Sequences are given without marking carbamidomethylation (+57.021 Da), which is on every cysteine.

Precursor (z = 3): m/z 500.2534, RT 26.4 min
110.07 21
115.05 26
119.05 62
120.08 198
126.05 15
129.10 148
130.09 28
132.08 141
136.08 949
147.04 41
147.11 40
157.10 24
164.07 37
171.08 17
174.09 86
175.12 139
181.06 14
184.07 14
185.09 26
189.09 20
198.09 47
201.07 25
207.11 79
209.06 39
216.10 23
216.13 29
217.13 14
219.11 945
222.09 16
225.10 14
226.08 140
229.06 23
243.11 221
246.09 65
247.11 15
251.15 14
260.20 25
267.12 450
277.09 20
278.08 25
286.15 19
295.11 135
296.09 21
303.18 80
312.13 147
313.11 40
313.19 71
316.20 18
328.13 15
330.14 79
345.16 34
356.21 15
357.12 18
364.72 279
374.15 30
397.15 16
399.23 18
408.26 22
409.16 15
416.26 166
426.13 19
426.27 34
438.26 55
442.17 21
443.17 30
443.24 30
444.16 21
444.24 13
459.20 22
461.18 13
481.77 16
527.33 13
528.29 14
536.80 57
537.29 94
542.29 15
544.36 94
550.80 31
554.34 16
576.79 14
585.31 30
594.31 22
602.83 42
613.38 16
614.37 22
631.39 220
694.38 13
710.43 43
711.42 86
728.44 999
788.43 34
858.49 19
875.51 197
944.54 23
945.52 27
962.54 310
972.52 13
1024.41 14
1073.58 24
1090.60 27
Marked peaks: 175.12 is y1 +R; 303.18 is y2 +Q; 416.26 is y3 +L; 544.36 is y4 +K; 631.39 is y5 +S; 316.20 is y5^2; 728.44 is y6 +P; 364.72 is y6^2; 875.51 is y7 +F; 438.26 is y7^2; 962.54 is y8 +S; 481.77 is y8^2; 1090.60 is y9 +Q; 602.83 is y10^2 +N; 286.15 is y2-NH3; 399.23 is y3-NH3; 527.33 is y4-NH3; 613.38 is y5-H2O; 614.37 is y5-NH3; 710.43 is y6-H2O; 711.42 is y6-NH3; 356.21 is y6-NH3^2; 858.49 is y7-NH3; 945.52 is y8-NH3; 1073.58 is y9-NH3; 536.80 is y9-H2O^2; 537.29 is y9-NH3^2; 594.31 is y10-NH3^2; 267.12 is a2; 157.10 is int PS-CO; 185.09 is int PS; 198.09 is int QS-H2O; 216.10 is int QS; 216.13 is int SK; 243.11 is int NQ; 246.09 is int MN; 312.13 is int NQS-H2O; 313.19 is int PSK; 330.14 is int NQS; 374.15 is int MNQ; 426.27 is int PSKL; 461.18 is int MNQS; 120.08 is imm. F; 136.08 is imm. Y
Best match: YMNQSFPSKLQR
Estimated confidence: confident
Mods: none; Calculated monoisotopic mass: 1497.7398 Da; Matched intensity: 66%; Backbone bonds with an ion: 10 of 11; Neutral mass: 1497.738 Da; Order taken from the database: Y1-M2

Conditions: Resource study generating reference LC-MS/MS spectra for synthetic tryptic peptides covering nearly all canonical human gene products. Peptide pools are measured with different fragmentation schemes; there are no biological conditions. How were the ions fragmented? By HCD. No biological sample was used; the peptides were synthesised.